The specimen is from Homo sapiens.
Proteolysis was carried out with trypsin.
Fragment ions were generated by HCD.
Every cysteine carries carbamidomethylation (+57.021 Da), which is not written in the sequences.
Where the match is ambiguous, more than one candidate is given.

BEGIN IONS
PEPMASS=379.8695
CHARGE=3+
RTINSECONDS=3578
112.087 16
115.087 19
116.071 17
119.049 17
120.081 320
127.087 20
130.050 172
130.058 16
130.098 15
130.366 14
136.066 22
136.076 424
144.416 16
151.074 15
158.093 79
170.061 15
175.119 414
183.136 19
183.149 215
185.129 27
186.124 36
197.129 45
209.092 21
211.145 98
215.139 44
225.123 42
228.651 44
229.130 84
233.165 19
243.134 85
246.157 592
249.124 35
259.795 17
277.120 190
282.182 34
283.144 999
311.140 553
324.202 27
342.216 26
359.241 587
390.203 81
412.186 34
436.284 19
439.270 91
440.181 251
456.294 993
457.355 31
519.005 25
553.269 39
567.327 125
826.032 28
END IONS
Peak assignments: 175.119: y1+ +R | 246.157: y2+ +A | 359.241: y3+ +L | 456.294: y4+ +P | 228.651: y4++ | 311.140: b2+ +YF | 440.181: b3+ +E | 553.269: b4+ +L | 158.093: y1-NH3+ | 229.130: y2-NH3+ | 342.216: y3-NH3+ | 439.270: y4-NH3+ | 567.327: y5-H2O+ | 283.144: a2+ | 412.186: a3+ | 183.149: int PL-CO | 185.129: int LA | 211.145: int PL | 215.139: int EL-CO | 225.123: int EL-H2O | 243.134: int EL | 249.124: int FE-CO | 277.120: int FE | 282.182: int PLA | 390.203: int FEL | 112.087: imm. R-NH3 | 120.081: imm. F | 136.076: imm. Y
Rank 1: YFELEPLAR [99%]
Formula: C54H80N12O15 | Explained intensity: 91% | Bond coverage: 7 of 8 | Taxon: Homo sapiens | Neutral mass: 1136.587 Da